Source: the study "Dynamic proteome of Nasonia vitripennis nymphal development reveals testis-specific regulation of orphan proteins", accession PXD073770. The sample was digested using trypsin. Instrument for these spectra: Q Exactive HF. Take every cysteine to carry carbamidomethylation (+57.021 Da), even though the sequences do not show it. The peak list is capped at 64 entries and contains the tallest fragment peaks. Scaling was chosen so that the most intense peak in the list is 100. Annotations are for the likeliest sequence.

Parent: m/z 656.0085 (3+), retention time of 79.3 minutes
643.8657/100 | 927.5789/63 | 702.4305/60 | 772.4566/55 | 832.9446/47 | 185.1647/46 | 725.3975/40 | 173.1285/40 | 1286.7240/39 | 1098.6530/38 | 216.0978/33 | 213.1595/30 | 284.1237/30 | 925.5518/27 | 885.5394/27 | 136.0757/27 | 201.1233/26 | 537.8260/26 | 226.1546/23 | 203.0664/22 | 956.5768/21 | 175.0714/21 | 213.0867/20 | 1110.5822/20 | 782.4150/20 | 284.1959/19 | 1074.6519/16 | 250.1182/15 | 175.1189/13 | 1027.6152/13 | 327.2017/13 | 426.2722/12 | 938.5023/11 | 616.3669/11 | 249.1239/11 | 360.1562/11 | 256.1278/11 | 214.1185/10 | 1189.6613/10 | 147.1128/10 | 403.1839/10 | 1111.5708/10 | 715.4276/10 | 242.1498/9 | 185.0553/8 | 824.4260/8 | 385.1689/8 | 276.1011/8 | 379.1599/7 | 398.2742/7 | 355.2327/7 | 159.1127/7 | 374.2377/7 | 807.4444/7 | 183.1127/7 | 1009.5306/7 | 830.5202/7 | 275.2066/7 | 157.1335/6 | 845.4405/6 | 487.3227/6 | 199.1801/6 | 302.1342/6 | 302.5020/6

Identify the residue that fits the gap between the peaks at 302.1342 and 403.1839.
Between the peaks lies a gap of 101.0497, matching threonine (T), for which the residue mass is 101.0477.

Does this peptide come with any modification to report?
The answer is no.

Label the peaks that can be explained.
- imm Y, 136.0757
- internal-VT-CO, 173.1285
- a2, 175.0714
- y1, 175.1189
- internal-VT-H2O, 183.1127
- b2-H2O, 185.0553
- internal-VT, 201.1233
- b2, 203.0664
- internal-PD, 213.0867
- internal-TN, 216.0978
- internal-PK, 226.1546
- b3-H2O, 284.1237
- internal-GIL, 284.1959
- b3, 302.1342
- internal-PDF, 360.1562
- internal-TNY, 379.1599
- b4-H2O, 385.1689
- b4, 403.1839
- y9²⁺, 537.8260
- y11²⁺, 643.8657
- y6, 702.4305
- y12²⁺, 725.3975
- y13²⁺, 782.4150
- y14-NH3²⁺, 824.4260
- y7, 830.5202
- y14²⁺, 832.9446
- y8, 927.5789
- y9, 1074.6519
- y10, 1189.6613
- y11, 1286.7240

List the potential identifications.
DSVTNYPDFPKPGILFR (prob. 99%)